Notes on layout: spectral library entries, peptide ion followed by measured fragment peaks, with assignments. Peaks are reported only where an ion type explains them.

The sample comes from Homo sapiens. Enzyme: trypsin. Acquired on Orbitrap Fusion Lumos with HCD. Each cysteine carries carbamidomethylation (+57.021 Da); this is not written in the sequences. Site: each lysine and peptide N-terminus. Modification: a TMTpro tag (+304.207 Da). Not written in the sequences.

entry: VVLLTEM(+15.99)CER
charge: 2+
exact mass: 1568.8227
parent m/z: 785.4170
mass/charge|rel. int.|Annotation
175.119|5|y_1
304.161|1|y_2
305.215|3|intact tag
376.288|4|a_1
404.283|10|b_1
447.166|2|y_3-17
464.192|2|y_3
503.351|6|b_2
547.228|3|y_4-64
616.436|5|b_3
729.520|4|b_4
753.419|100|prec-64^2
776.415|1|prec-18^2
777.319|2|y_6-64
830.568|3|b_5
841.319|1|y_6
890.403|3|y_7-64
959.610|3|b_6
1003.487|5|y_8-64
1042.645|1|b_7-64
1067.482|2|y_8
1102.555|10|y_9-64
1166.553|4|y_9
END
Confidence in the match: high, 99%

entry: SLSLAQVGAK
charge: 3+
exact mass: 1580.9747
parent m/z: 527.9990
mass/charge|rel. int.|Annotation
157.097|2|int. VG
157.133|1|int. LA-28
185.128|2|int. LA
200.103|12|int. AQ
200.139|4|int. QV-28
228.134|2|int. QV
261.682|1|y_2^2
305.214|5|intact tag
313.187|2|int. LAQ
392.246|5|b_1
451.320|34|y_1
487.321|1|b_2-18
505.331|9|b_2
522.357|21|y_2
561.368|3|y_3-18
564.368|2|a_3
574.352|33|b_3-18
579.379|100|y_3
592.363|51|b_3
677.451|8|a_4
678.447|24|y_4
687.436|11|b_4-18
705.446|65|b_4
748.489|2|a_5
776.483|43|b_5
789.479|5|y_5-17
806.505|1|y_5
876.546|4|a_6
904.541|26|b_6
END
Confidence in the match: high, 99%